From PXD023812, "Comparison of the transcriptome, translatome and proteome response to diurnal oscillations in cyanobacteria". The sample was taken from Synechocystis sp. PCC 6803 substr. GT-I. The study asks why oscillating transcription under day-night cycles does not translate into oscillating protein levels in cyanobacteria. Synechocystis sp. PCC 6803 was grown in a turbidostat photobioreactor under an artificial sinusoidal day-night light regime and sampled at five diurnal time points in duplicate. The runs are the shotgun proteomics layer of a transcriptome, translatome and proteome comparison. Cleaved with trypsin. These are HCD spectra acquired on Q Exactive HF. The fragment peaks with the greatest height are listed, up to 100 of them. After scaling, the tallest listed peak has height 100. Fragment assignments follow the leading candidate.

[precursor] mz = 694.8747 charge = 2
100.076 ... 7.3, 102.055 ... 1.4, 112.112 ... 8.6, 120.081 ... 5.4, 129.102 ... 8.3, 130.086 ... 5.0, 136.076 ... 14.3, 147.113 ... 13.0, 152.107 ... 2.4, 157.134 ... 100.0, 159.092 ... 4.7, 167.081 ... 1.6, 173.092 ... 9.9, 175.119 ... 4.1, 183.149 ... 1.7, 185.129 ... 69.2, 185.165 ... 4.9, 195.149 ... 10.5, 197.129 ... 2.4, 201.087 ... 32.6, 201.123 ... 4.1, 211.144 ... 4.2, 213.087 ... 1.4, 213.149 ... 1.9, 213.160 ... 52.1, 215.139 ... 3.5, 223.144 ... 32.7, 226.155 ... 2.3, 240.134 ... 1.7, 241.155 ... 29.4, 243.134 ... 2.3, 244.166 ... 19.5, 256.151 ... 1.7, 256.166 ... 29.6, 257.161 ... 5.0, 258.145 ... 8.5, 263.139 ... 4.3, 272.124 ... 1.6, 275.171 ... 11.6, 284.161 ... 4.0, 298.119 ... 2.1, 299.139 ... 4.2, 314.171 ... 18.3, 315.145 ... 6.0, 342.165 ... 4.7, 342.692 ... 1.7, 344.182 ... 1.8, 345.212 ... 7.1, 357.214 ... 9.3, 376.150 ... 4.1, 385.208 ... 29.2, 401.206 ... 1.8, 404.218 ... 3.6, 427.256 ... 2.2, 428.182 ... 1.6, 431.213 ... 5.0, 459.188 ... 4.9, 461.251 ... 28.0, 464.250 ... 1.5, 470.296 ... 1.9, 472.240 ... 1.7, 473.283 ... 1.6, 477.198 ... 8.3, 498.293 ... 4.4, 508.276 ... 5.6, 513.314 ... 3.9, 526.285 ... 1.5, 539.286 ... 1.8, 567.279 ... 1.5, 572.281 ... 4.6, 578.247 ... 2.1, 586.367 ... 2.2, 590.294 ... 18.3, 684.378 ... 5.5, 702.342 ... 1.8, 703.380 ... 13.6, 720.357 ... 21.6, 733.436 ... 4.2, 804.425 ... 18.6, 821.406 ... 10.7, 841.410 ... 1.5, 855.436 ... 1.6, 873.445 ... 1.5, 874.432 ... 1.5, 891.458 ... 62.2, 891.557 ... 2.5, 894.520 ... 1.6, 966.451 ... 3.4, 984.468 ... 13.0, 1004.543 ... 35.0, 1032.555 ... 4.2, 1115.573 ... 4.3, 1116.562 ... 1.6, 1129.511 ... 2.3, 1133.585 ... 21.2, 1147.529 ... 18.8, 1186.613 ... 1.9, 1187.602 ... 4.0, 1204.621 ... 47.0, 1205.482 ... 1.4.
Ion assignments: 102.055: Imm-E, 129.102: y1-18, 130.086: y1-17, 147.113: y1, 157.134: a2, 159.092: Imm-W, 173.092: int(AE-28), 185.129: b2, 197.129: int(TL-18), 201.087: int(AE), 201.123: int(LS), 215.139: int(TL), 243.134: int(EL), 256.166: b3, 257.161: y2-18, 258.145: y2-17, 275.171: y2, 314.171: int(IAE), 315.145: int(WQ), 344.182: int(TLE), 357.214: a4, 385.208: b4, 401.206: int(AELS), 427.256: int(IAEL), 431.213: int(ELST), 461.251: y3, 470.296: a5, 498.293: b5, 572.281: y4-18, 590.294: y4, 703.380: y5, 804.425: y6, 873.445: y7-18, 874.432: y7-17, 891.458: y7, 1004.543: y8, 1115.573: y9-18, 1116.562: y9-17, 1133.585: y9, 1186.613: y10-18, 1187.602: y10-17, 1204.621: y10
Peptide candidates:
- AIAELSTLEWQK [99%]
Elemental formula: C63H101N15O20; Backbone bonds with an ion: 10 of 11; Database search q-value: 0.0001; Source protein: Short-chain alcohol dehydrogenase family (slr1208, P73359); Residues: 496-507; Precursor neutral mass: 1387.735 Da; Order not fixed by the main ion series: A1-I2
Probably co-isolated: GEGLGNQFLANIR, 2+, precursor 694.87. Ions: 175.119: y1, 473.283: y4, 586.367: y5, 733.436: y6, 1032.555: y9